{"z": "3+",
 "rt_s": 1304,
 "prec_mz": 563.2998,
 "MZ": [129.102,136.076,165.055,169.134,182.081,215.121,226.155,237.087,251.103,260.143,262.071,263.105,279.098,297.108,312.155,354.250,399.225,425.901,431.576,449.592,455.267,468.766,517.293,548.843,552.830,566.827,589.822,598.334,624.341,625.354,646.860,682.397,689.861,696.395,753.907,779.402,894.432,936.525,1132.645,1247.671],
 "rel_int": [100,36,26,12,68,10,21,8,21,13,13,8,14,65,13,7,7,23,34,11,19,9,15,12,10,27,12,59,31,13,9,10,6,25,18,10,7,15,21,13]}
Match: KMPKKPKNENPVDY
Match probability: 90%
PTMs: none
Share of listed intensity explained: 40%
Cleavages seen: 5 of 13
Source protein: Interleukin enhancer-binding factor 3 (ILF3, Q12906)
Location: 342-355
Species: Homo sapiens
Observed mass: 1686.878 Da
Peptide ends: one end was not made by the enzyme
Fragment annotation: 136.076 (Imm-Y), 182.081 (y1), 260.143 (b2), 279.098 (y2-H2O), 297.108 (y2), 312.155 (int(PVD)), 354.250 (int(PKK)), 589.822 (b10-NH3++), 598.334 (b10++), 646.860 (b11++), 696.395 (b12++), 753.907 (b13++)

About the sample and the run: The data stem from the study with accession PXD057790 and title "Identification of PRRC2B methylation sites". Taxonomy: Homo sapiens. Conditions of this sample: strain: HEK 293T; extract: chymotrypsin digest. Digested with chymotrypsin. Instrument used: Q Exactive. Fragmentation used: HCD.